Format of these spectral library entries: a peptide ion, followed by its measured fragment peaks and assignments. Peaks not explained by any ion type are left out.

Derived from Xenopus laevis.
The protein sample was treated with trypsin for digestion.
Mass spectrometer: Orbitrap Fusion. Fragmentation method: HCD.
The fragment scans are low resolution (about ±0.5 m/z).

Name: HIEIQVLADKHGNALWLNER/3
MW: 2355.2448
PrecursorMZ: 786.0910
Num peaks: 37
175.14 94 y1
223.12 670 a2
251.20 560 b2
362.09 183 b3-18
363.23 55 b3-18+i
380.20 153 b3
418.09 110 y3
465.25 76 a4
493.31 87 b4
531.26 62 y4
605.30 427 y10(2+)
669.37 263 y11(2+)
720.34 162 b6
764.22 162 b14(2+)
780.41 216 precursor-18(3+)
819.02 216 y14(2+)
868.92 103 y15(2+)
923.54 113 y16-18(2+)
932.57 148 y16(2+)
988.98 233 y17(2+)
1044.62 171 y18-18(2+)
1053.68 999 y18(2+)
1072.40 561 y9
1073.46 219 y9+i
1109.97 120 y19(2+)
1147.48 77 b10
1209.60 329 y10
1210.54 166 y10+i
1284.76 78 b11
1337.64 86 y11
1452.68 121 y12
1453.51 18 y12+i
1523.75 91 y13
1524.61 85 y13+i
1636.69 43 y14
1637.78 43 y14+i
1735.88 15 y15
Posterior probability: 99%

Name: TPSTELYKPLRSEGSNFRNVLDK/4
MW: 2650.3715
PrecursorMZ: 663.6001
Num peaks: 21
129.12 270 y1-18
146.99 180 y1
171.06 327 a2
199.02 178 b2
262.07 122 y2
268.09 74 b3-18
369.16 74 b4-18
588.09 94 y5
620.80 167 y16(3+)
659.25 179 precursor-18(4+)
712.81 294 y18(3+)
755.91 257 y19(3+)
789.65 368 y20(3+)
818.69 999 y21(3+)
851.02 300 y22(3+)
857.51 164 y15-18(2+)
866.68 452 y15(2+)
930.70 143 y16(2+)
1012.22 205 y17(2+)
1068.81 77 y18(2+)
1133.51 40 y19(2+)
Posterior probability: 99%

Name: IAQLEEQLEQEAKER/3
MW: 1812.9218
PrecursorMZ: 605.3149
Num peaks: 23
157.00 734 y1-18 or a2
175.10 556 y1
185.05 533 b2
217.04 735 y3(2+)
313.10 538 b3
501.40 351 y12(3+) or y8(2+)
538.13 446 b5-17 or y13-18(3+)
630.34 643 y10(2+)
694.88 609 y11(2+)
747.27 258 b13-17(2+) or b13-18(2+)
751.56 999 y12(2+)
760.27 665 y6
761.40 370 y6+i
851.11 728 y14(2+)
889.34 694 y7
890.33 382 y7+i
925.41 157 b8
1002.39 509 y8
1113.56 95 y9-17
1130.46 299 y9
1259.55 218 y10
1370.69 69 y11-18
1501.65 71 y12
Posterior probability: 99%